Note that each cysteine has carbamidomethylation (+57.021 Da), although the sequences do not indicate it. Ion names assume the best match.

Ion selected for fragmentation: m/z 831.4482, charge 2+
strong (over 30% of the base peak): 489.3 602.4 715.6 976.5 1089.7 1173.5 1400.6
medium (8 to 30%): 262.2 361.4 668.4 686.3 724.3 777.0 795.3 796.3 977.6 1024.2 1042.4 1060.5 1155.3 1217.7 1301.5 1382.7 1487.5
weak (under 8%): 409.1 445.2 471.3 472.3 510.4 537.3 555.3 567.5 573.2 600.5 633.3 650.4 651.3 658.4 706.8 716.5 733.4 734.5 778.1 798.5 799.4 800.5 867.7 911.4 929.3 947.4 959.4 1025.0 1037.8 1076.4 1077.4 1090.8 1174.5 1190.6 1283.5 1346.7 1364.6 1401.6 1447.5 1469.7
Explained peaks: y8 at 976.5 | y5 at 602.4 | y4 at 489.3 | b12 at 1400.6 | y9 at 1089.7 | b10 at 1173.5 | y6 at 715.6 | y10 at 1217.7 | b6 at 686.3 | b11 at 1301.5 | b9-H2O at 1042.4 | b9 at 1060.5 | y3 at 361.4 | y2 at 262.2 | b12-H2O at 1382.7 | b6-H2O at 668.4 | b13 at 1487.5 | y12 2+ at 724.3 | y8 iso1 at 977.6 | y4-H2O at 471.3 | y11 at 1346.7 | b5 at 573.2 | b8 at 947.4 | b8-H2O at 929.3 | b10 iso1 at 1174.5 | y8-NH3 at 959.4 | b13-H2O at 1469.7 | y7-NH3 at 799.4 | b5-H2O at 555.3 | b12 iso1 at 1401.6 | y6 iso1 at 716.5 | a6 at 658.4 | y7-H2O at 798.5 | y9 iso1 at 1090.8 | b4 at 445.2
Proposed peptide: ITTEQICTLLQVSR - 99%
Mods: only the fixed ones | Formula: C70H124N20O24S | Error: +0.0 ppm | Intensity explained: 80% | Cleavages seen: 11 of 13 | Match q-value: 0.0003 | Protein's organism: Bacillus subtilis | Observed mass: 1660.882 Da

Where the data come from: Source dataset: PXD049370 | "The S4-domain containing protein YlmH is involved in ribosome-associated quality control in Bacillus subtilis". The sample was sourced from Bacillus subtilis subsp. subtilis str. 168. The study looks for new ribosome rescue factors in Bacillus subtilis and identifies YlmH as a ribosome-associated quality control factor. Proteomics of anti-FLAG pull-downs (YlmH-FLAG, other tagged proteins and an untagged control) confirmed that YlmH co-purifies with 50S ribosomal subunit proteins. The sample: strain: 168; material: cells; medium: LB; extract: anti-FLAG affinity pull-down, in-gel tryptic digest. Protease used: trypsin. The instrument in this experiment was Q Exactive Plus. Fragment tolerance: 0.5 m/z.